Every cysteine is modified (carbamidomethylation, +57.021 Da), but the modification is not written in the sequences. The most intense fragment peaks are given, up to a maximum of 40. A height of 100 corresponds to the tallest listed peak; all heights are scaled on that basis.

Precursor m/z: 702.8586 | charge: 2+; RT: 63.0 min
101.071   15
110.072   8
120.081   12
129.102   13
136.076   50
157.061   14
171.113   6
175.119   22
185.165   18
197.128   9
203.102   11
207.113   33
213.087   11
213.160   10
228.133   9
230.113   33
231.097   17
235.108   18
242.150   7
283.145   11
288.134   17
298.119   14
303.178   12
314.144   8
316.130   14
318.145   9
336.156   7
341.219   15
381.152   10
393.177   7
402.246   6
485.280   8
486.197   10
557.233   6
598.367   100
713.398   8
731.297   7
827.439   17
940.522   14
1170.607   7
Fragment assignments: 598.37 [y5], 136.08 [immonium Y], 207.11 [a2], 175.12 [y1], 235.11 [b2], 827.44 [y7], 231.10 [int TE], 101.07 [immonium Q], 940.52 [y8], 303.18 [y2], 213.09 [int DP], 203.10 [int TE-CO], 228.13 [int LN], 318.15 [b3-H2O], 197.13 [int PV], 713.40 [y6], 336.16 [b3], 1170.61 [y10], 402.25 [y3]
Potential peptides:
#1 AYTELNDPVVQR	secure, 99%
Elemental formula: C61H97N17O21 | Calculated mass: 1403.7045 Da | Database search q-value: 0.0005

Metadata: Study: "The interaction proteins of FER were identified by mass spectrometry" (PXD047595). Species: Arabidopsis thaliana. Recorded for this sample: genotype: FER-GFP transgenic; treatment: FER-GFP pull-down. Enzyme used for proteolysis: trypsin. MS instrument: Q Exactive Plus | fragmentation: HCD.